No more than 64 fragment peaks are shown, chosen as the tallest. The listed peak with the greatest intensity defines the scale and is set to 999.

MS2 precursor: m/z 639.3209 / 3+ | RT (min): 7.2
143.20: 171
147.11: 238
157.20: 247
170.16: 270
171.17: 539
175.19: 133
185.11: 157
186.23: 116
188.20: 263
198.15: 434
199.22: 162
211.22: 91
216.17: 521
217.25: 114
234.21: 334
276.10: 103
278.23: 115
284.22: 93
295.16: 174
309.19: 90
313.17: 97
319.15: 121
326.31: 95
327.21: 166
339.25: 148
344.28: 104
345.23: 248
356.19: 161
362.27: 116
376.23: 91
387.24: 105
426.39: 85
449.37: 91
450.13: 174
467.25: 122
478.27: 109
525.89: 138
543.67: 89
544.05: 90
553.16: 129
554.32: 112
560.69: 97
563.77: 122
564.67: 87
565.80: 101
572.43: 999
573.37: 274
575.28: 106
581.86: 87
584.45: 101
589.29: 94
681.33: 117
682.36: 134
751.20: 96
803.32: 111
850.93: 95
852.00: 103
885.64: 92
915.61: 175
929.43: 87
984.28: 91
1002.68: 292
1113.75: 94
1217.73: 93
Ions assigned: 147.11 y1 +K, 234.21 y2 +S, 362.27 y3 +Q, 572.43 y5 +PL, 915.61 y8 +NTK, 1002.68 y9 +S, 565.80 y10²⁺ +Q, 1217.73 y11 +S, 850.93 y16²⁺, 216.17 b2 +QS, 313.17 b3 +P, 344.28 y3-H2O, 345.23 y3-NH3, 198.15 b2-H2O, 295.16 b3-H2O, 681.33 b7-H2O, 682.36 b7-NH3, 188.20 a2, 885.64 b17²⁺ or y17-H2O²⁺, 573.37 y5 isotope
Proposed peptides:
1. QSPSGNQSQSNTKPLQSK (99%)
Modifications: none; Chemical formula: C77H130N26O31; Precursor error: +0.7 ppm; Matched intensity: 46%; Protein match: Uncharacterized protein LOC725061 (LOC725061, A0A7M7LKI9); Location: 591-608; Species: Apis mellifera

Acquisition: The biological source of the sample is Apis mellifera. Sample conditions: material: hemocytes; extract: cell-surface tryptic shaving peptides. Proteolysis: trypsin. Spectra from Orbitrap Exploris 240, fragmentation method HCD. MS2 resolution: low (0.5 m/z tolerance).